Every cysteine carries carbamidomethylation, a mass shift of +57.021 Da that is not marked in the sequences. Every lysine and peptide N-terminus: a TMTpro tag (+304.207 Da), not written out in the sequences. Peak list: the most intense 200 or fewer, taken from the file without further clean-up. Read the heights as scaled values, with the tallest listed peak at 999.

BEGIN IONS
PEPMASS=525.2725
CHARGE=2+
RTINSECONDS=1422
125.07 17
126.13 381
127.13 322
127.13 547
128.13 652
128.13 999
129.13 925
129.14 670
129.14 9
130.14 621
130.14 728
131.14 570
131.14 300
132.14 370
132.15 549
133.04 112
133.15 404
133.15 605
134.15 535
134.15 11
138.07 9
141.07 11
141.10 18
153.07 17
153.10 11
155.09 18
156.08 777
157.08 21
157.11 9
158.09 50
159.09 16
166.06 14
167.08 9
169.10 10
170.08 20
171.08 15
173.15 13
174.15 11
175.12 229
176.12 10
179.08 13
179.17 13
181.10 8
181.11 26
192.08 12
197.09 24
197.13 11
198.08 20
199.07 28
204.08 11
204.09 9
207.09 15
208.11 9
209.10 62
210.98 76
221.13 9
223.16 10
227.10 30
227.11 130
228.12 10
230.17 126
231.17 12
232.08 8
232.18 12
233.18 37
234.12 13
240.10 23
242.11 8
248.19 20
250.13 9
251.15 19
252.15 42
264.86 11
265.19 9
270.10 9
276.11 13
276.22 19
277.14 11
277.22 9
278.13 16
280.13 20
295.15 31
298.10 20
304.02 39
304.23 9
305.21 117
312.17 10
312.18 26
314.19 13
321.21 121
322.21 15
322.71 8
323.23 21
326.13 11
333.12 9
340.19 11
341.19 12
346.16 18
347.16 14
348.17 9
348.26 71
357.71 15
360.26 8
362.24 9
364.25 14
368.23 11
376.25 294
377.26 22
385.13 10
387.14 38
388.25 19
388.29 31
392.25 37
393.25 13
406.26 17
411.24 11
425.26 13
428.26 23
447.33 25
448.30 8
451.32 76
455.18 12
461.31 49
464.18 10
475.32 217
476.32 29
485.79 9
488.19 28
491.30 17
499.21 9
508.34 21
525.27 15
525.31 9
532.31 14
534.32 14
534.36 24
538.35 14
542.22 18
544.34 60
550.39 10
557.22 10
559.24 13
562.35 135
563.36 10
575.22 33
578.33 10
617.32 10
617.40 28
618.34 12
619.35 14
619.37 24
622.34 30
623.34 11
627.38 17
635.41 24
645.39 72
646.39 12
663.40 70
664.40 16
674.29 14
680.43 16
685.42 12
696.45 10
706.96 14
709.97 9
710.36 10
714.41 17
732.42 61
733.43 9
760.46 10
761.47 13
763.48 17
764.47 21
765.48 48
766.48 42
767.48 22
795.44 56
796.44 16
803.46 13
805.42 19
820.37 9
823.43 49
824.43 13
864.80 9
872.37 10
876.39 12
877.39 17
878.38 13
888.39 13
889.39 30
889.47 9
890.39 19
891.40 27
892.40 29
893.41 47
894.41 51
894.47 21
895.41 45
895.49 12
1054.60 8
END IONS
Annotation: [(126.13, "reporter"), (127.13, "reporter"), (127.13, "reporter"), (128.13, "reporter"), (128.13, "reporter"), (129.13, "reporter"), (129.14, "reporter"), (129.14, "reporter"), (130.14, "reporter"), (130.14, "reporter"), (131.14, "reporter"), (131.14, "reporter"), (132.14, "reporter"), (132.15, "reporter"), (133.04, "imm(C(cam))"), (133.15, "reporter"), (133.15, "reporter"), (134.15, "reporter"), (134.15, "reporter"), (138.07, "y1-H2O"), (156.08, "y1"), (157.08, "y1 iso1"), (204.08, "CA-CO internal"), (209.10, "y2-H2O"), (227.11, "y2"), (228.12, "y2 iso1"), (232.08, "CA internal"), (305.21, "intact tag"), (333.12, "TCA internal"), (348.26, "a1"), (376.25, "b1"), (377.26, "b1 iso1"), (387.14, "y3"), (447.33, "a2"), (475.32, "b2"), (476.32, "b2 iso1"), (488.19, "y4"), (525.27, "p(2+)"), (534.36, "a3"), (544.34, "b3-H2O"), (557.22, "y5-H2O"), (562.35, "b3"), (563.36, "b3 iso1"), (575.22, "y5"), (635.41, "a4"), (645.39, "b4-H2O"), (646.39, "b4-H2O iso1"), (663.40, "b4"), (664.40, "b4 iso1"), (674.29, "y6"), (795.44, "a5"), (796.44, "a5 iso1"), (805.42, "b5-H2O"), (823.43, "b5"), (824.43, "b5 iso1"), (894.47, "b6")]
Sequence: AVSTCAH (prob. 99%)
Molecular formula: C37[13C]7H73N11[15N]2O14S | Precursor mass error: +0.8 ppm | Share of listed intensity explained: 80% | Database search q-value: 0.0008 | Source protein: Vacuolar protein sorting-associated protein 35 (Vps35, A0A8I6AI89) | Residues: 669-675 | Species: Rattus norvegicus | Neutral mass: 1048.530 Da | Order taken from the database: none

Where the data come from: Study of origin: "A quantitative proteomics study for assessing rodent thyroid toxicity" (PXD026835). Derived from Rattus norvegicus. Experimental condition: strain: Wistar (RjHan:WI), male; material: liver; fraction: 1. The digesting enzyme was trypsin. Mass spectrometer Q Exactive HF, fragmentation HCD.